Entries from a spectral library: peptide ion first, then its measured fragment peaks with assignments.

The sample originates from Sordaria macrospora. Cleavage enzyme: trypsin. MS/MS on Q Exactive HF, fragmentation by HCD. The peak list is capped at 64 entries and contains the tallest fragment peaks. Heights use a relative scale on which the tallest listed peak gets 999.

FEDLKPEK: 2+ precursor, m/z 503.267
70.066 ... 50 = imm(P)
84.045 ... 15 = imm(E-H2O)
84.082 ... 146 = imm(K-NH3)
86.097 ... 117 = imm(L/I)
88.040 ... 11 = imm(D)
91.058 ... 32
102.055 ... 57 = imm(E)
103.055 ... 35
110.072 ... 11
120.073 ... 11
120.081 ... 999 = imm(F)
129.092 ... 13
129.103 ... 352 = y1-H2O
129.113 ... 14
130.087 ... 58 = y1-NH3
136.076 ... 26
141.067 ... 11
147.114 ... 93 = y1
149.046 ... 45
158.093 ... 37
167.056 ... 112
175.120 ... 33
186.092 ... 72
199.108 ... 11 = int. PE-CO
201.125 ... 16
221.085 ... 16
227.103 ... 67 = int. PE
231.114 ... 11
239.096 ... 29
242.188 ... 29 = int. LK
245.077 ... 41 = int. ED
249.124 ... 371 = a2
258.147 ... 29 = y2-H2O
276.156 ... 40 = y2
277.119 ... 115 = b2
281.051 ... 50
299.062 ... 254
337.188 ... 10
344.977 ... 85
355.197 ... 62 = y3-H2O
358.163 ... 12 = int. EDL
359.031 ... 58
373.209 ... 460 = y3
392.146 ... 104 = b3
415.038 ... 73
483.293 ... 24 = y4-H2O
501.303 ... 68 = y4
583.307 ... 27
614.389 ... 58 = y5
729.417 ... 120 = y6
730.411 ... 30
840.458 ... 13
858.459 ... 66 = y7
Probability correct: 99%

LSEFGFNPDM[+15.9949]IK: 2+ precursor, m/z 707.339
102.055 ... 343 = imm(E)
104.826 ... 66
110.072 ... 101
120.081 ... 999 = imm(F)
125.907 ... 68
129.102 ... 80 = y1-H2O
130.086 ... 83 = y1-NH3
136.076 ... 372
147.113 ... 125 = y1
159.091 ... 120
173.128 ... 296 = a2
183.113 ... 520 = b2-H2O
189.090 ... 70
199.072 ... 112
201.124 ... 276 = b2
222.725 ... 247
231.113 ... 95
249.123 ... 140 = int. EF-CO
269.275 ... 70
277.119 ... 79 = int. EF
305.103 ... 115
312.156 ... 505 = b3-H2O
330.163 ... 102 = b3
360.121 ... 115 = int. PDM[+15.9949]
407.231 ... 152 = y3
473.207 ... 79 = int. PDM[+15.9949]I
499.215 ... 78
555.315 ... 443 = y5-CH4SO
619.313 ... 698 = y5
669.355 ... 147 = y6-CH4SO
733.349 ... 302 = y6
873.444 ... 277 = y8-CH4SO
880.422 ... 139 = y7
937.442 ... 351 = y8
970.722 ... 61
971.499 ... 66
1020.507 ... 86 = y9-CH4SO
1084.507 ... 297 = y9
1341.092 ... 63
1343.429 ... 137
1343.770 ... 106
Probability correct: 99%

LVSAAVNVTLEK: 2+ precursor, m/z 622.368
86.097 ... 590 = imm(L/I)
97.596 ... 12
110.071 ... 19
114.613 ... 15
129.103 ... 55 = y1-H2O
129.521 ... 15
130.087 ... 18 = y1-NH3
131.081 ... 76 = int. SA-CO
136.076 ... 51
143.118 ... 22
147.112 ... 59 = y1
159.077 ... 59 = int. SA
169.133 ... 14
175.119 ... 19
185.146 ... 21
185.165 ... 999 = a2
185.181 ... 13
185.185 ... 15
187.108 ... 20 = int. VS
187.144 ... 77
212.102 ... 19 = int. SAA-H2O
213.160 ... 298 = b2
214.119 ... 70 = int. VN
222.779 ... 27
230.114 ... 137 = int. SAA
234.392 ... 14
240.135 ... 22
258.145 ... 63 = y2-H2O
276.156 ... 62 = y2
278.242 ... 14
282.183 ... 27 = b3-H2O
285.156 ... 21 = int. AVN
297.155 ... 24
300.192 ... 23 = b3
305.089 ... 46
313.293 ... 15
329.181 ... 74 = int. VSAA
343.197 ... 20 = y6-H2O++
353.220 ... 22 = b4-H2O
388.064 ... 13
389.238 ... 63 = y3
410.241 ... 19
424.258 ... 17 = b5-H2O
428.250 ... 17 = y8-H2O++
442.269 ... 22 = b5
443.227 ... 31
490.288 ... 162 = y4
525.275 ... 19
542.292 ... 28
589.353 ... 66 = y5
611.975 ... 14
643.339 ... 23
703.400 ... 151 = y6
738.418 ... 15
756.416 ... 16
802.473 ... 123 = y7
873.506 ... 154 = y8
944.540 ... 68 = y9
1014.545 ... 16 = y10-NH3
1031.576 ... 405 = y10
1130.611 ... 15
Probability correct: 99%

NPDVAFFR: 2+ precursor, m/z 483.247
70.066 ... 999 = imm(P)
72.082 ... 130 = imm(V)
84.045 ... 39
84.082 ... 64
86.097 ... 311
87.056 ... 52 = a1
120.081 ... 209 = imm(F)
125.072 ... 21
129.103 ... 72
136.076 ... 50
144.081 ... 270
147.113 ... 24
155.082 ... 24
158.093 ... 72 = y1-NH3
169.133 ... 20
171.092 ... 54
171.113 ... 19 = int. VA
175.119 ... 317 = y1
183.150 ... 64
184.109 ... 81 = a2
185.093 ... 125 = int. PD-CO
187.108 ... 91
195.077 ... 186 = b2-NH3
212.104 ... 151 = b2
213.087 ... 247 = int. PD
266.149 ... 20
267.149 ... 25
268.092 ... 24
276.166 ... 23
286.141 ... 19 = int. DVA
292.094 ... 118
293.077 ... 207
294.147 ... 26
303.145 ... 51
304.130 ... 67
305.162 ... 114 = y2-NH3
309.120 ... 26 = b3-H2O
310.104 ... 133 = b3-NH3
312.157 ... 62 = int. PDV
320.172 ... 21
322.140 ... 330
322.188 ... 233 = y2
327.130 ... 27 = b3
364.152 ... 52
389.256 ... 34
393.177 ... 54
409.172 ... 21 = b4-NH3
421.172 ... 52
452.227 ... 49 = y3-NH3
463.183 ... 21
466.220 ... 58
469.257 ... 485 = y3
472.291 ... 100
536.289 ... 24
540.209 ... 23
540.296 ... 555 = y4
559.338 ... 52
585.370 ... 99
587.331 ... 185
639.364 ... 394 = y5
649.357 ... 59
754.389 ... 292 = y6
764.370 ... 55
769.473 ... 45
Probability correct: 99%

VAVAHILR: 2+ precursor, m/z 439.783
64.698 ... 21
72.082 ... 999 = imm(V)
101.031 ... 23
102.471 ... 24
110.073 ... 105 = imm(H)
129.103 ... 34
143.118 ... 644 = a2
171.113 ... 698 = b2
175.120 ... 174 = y1
192.080 ... 32
209.105 ... 131 = int. AH
223.156 ... 35 = int. HI-CO
224.087 ... 51
225.161 ... 52
242.151 ... 34 = int. AVA
250.303 ... 24
251.151 ... 45 = int. HI
269.678 ... 97 = y4++
270.180 ... 159 = b3
271.179 ... 24 = y2-NH3
288.205 ... 126 = y2
305.195 ... 44 = y5++
308.172 ... 99 = int. VAH
322.187 ... 64 = int. AHI
354.729 ... 44 = y6++
379.211 ... 37 = int. AVAH
390.248 ... 46 = y7++
401.289 ... 259 = y3
492.299 ... 25
538.347 ... 330 = y4
609.386 ... 543 = y5
667.199 ... 25
708.454 ... 258 = y6
720.937 ... 23
779.494 ... 101 = y7
Probability correct: 99%

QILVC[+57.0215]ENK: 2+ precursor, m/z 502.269
70.066 ... 36
72.082 ... 151 = imm(V)
84.045 ... 152 = imm(E-H2O)
84.082 ... 153 = imm(K-NH3)
86.097 ... 999 = imm(L/I)
102.056 ... 43 = imm(E)
110.072 ... 275
114.829 ... 31
120.081 ... 816
129.066 ... 163
129.103 ... 309 = y1-H2O
130.087 ... 70 = y1-NH3
133.044 ... 49 = imm(C(cam))
147.113 ... 122 = y1
175.120 ... 126
181.108 ... 40
185.166 ... 79
196.145 ... 413
197.129 ... 250
199.375 ... 30
214.156 ... 387 = a2
215.139 ... 152
223.532 ... 65
224.139 ... 145 = b2-H2O
233.165 ... 203
242.149 ... 45 = b2
243.134 ... 71
261.158 ... 300 = y2
269.124 ... 35
281.107 ... 33
290.082 ... 47 = int. C[+57.0215]E
299.062 ... 54
305.095 ... 46
337.160 ... 43
337.222 ... 73 = b3-H2O
338.207 ... 74 = b3-NH3
342.140 ... 34
372.190 ... 53 = y3-H2O
390.198 ... 45 = y3
404.124 ... 56 = int. C[+57.0215]EN
436.296 ... 43 = b4-H2O
550.231 ... 345 = y4
550.318 ... 39
551.243 ... 48
648.302 ... 39
649.298 ... 202 = y5
761.376 ... 131
762.379 ... 187 = y6
771.357 ... 37
842.382 ... 45
Probability correct: 99%